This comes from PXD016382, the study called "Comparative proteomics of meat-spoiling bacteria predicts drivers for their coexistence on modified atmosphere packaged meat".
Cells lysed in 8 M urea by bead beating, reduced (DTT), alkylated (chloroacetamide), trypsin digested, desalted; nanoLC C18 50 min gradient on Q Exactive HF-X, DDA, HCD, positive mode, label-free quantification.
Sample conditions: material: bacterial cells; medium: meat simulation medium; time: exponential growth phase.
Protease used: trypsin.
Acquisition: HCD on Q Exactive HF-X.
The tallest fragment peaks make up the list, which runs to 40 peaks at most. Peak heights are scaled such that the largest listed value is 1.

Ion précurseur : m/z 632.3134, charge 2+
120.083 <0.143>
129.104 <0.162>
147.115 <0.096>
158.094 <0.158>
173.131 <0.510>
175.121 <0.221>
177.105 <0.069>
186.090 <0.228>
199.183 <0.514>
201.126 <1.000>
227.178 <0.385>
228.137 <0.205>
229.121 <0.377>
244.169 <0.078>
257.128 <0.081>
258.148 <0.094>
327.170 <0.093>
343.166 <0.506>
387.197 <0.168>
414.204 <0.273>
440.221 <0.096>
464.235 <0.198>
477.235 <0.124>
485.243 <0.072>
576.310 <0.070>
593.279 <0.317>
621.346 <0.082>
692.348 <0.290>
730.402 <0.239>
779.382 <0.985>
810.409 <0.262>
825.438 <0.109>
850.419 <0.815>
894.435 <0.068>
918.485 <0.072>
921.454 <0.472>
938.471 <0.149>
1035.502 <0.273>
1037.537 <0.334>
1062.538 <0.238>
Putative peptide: DLNAASVESAMR - confident
Formula: C50H86N16O20S
Calculated mass: 1262.5925 Da
Share of listed intensity explained: 62%
Backbone bonds with an ion: 8 of 11
Taxon: Carnobacterium maltaromaticum
Observed mass: 1262.612 Da
Residues whose order the peaks leave open: D1-L2, S9-M11
Peak identities:
175.12,y1
464.24,y4
593.28,y5
692.35,y6
779.38,y7
850.42,y8
921.45,y9
1035.50,y10
229.12,b2
343.17,b3
414.20,b4
485.24,b5
158.09,y1-NH3
201.13,a2
186.09,int NA
228.14,int LN
257.13,int NAA
258.15,int ASV